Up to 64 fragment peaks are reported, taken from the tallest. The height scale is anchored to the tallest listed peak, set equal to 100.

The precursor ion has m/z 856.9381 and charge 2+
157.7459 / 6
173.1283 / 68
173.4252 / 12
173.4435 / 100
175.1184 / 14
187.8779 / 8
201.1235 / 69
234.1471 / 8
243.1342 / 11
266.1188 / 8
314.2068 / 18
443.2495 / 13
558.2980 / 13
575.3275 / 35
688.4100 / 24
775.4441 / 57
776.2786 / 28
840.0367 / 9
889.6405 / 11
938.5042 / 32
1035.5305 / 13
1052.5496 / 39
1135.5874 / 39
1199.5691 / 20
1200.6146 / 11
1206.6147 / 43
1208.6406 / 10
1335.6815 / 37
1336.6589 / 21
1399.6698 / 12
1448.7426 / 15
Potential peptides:
#1 TVIEAM[Oxidation]NYSLSAGGKR (high, 99%)
Mods: oxidation on M6
Chemical formula: C72H121N21O25S
Precursor mass error: +3.1 ppm
Bond coverage: 10 of 15
Organism: Clostridioides difficile
Precursor neutral mass: 1711.862 Da
Peak identities:
m/z 175.1184: y1 +R
m/z 575.3275: y6
m/z 688.4100: y7 +L
m/z 775.4441: y8 +S
m/z 938.5042: y9 +Y
m/z 1052.5496: y10 +N
m/z 1199.5691: y11 +M[Oxidation]
m/z 1399.6698: y13 +EA
m/z 201.1235: b2 +TV
m/z 314.2068: b3 +I
m/z 443.2495: b4 +E
m/z 558.2980: y6-NH3
m/z 1035.5305: y10-NH3
m/z 1135.5874: y11-CH4SO
m/z 1206.6147: y12-CH4SO
m/z 1448.7426: y14-CH4SO
m/z 173.1283: a2
m/z 243.1342: internal IE

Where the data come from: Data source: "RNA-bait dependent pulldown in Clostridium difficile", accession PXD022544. The sample is from Clostridioides difficile 630. Sample conditions: strain: 630; material: cell lysate; extract: RNA-bait pull-down eluate (streptavidin beads). Digestion: trypsin. Instrument: Orbitrap Fusion, HCD.